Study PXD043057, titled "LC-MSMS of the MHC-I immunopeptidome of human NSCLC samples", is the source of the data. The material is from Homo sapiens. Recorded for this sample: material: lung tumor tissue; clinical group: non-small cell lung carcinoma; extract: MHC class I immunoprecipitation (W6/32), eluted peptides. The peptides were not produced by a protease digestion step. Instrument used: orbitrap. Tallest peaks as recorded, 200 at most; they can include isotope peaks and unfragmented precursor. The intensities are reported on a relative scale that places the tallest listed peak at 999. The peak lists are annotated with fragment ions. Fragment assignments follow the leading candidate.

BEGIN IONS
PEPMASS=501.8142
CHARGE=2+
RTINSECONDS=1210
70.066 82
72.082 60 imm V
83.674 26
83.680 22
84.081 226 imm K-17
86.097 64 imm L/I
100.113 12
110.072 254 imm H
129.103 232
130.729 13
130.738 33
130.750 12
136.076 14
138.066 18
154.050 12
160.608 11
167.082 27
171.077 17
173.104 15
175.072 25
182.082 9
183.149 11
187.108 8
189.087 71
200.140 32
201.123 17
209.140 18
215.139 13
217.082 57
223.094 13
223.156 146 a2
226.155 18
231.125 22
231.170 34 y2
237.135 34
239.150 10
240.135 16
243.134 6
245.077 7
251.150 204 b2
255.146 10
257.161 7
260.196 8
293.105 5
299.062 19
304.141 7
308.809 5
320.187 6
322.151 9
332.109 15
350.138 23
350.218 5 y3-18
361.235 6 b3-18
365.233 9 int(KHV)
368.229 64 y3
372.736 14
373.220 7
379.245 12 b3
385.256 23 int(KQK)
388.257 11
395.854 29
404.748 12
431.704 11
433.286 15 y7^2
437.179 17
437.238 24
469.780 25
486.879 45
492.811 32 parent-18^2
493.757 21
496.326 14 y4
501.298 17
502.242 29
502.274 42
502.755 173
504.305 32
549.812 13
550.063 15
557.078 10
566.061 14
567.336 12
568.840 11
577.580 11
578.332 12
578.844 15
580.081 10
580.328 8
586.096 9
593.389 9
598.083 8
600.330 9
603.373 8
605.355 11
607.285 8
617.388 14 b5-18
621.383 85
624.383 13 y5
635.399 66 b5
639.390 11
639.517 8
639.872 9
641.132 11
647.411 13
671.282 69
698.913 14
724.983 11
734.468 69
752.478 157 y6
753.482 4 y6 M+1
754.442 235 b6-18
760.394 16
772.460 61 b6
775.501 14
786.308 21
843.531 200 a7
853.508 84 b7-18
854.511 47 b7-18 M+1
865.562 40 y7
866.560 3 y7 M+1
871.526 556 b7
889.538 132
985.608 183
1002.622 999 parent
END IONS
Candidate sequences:
- HLKQKHVL (very strong)
Mods: none
Molecular formula: C46H79N15O10
Theoretical neutral mass: 1001.6134 Da
Mass error: +0.4 ppm
Explained intensity: 60%
Taxon: Homo sapiens
Order not fixed by the main ion series: none